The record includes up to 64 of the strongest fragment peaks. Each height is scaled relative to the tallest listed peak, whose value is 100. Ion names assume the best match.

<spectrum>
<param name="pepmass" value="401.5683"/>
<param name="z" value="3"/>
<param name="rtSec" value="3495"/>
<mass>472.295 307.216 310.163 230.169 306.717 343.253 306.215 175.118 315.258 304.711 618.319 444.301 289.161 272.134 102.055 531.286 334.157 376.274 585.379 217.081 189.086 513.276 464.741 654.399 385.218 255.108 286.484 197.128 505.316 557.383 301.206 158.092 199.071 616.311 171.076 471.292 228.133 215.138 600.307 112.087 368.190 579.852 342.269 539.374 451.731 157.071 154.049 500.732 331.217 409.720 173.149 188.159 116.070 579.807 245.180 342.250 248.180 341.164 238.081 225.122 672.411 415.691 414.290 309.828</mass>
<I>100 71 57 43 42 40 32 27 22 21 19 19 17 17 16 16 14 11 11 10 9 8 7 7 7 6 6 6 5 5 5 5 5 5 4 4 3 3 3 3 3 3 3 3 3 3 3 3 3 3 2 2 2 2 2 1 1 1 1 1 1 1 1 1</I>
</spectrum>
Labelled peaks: 175.118 y1; 289.161 y2; 531.286 y4; 618.319 y5; 343.253 b1; 472.295 b2; 585.379 b3; 672.411 b4; 158.092 y1-NH3; 272.134 y2-NH3; 385.218 y3-NH3; 513.276 y4-H2O; 600.307 y5-H2O; 654.399 b4-H2O; 315.258 a1; 444.301 a2; 557.383 a3; 189.086 int(SE-CO); 199.071 int(SE-H2O); 217.081 int(SE); 228.133 int(LN); 102.055 E immonium; 112.087 R-NH3 immonium; 230.169 cleaved tag
Leading candidate: (+229.16)-IEISELNR
Estimated confidence: almost certain
Mods: a TMT 6/10/11-plex tag on the N-terminus
Formula: C49[13C]4H92N13[15N]O17
Calculated monoisotopic mass: 1201.6869 Da
Matched intensity: 54%
Backbone bonds with an ion: 6 of 7

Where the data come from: The sample is from Mus musculus. Conditions of this sample: material: CD4+ T cell blasts; extract: streptavidin affinity purification; mixed: p110δ-AviTag vs control pull-down, unstimulated vs TCR-stimulated. Digestion: trypsin. Spectra from Q Exactive Plus, fragmentation method HCD.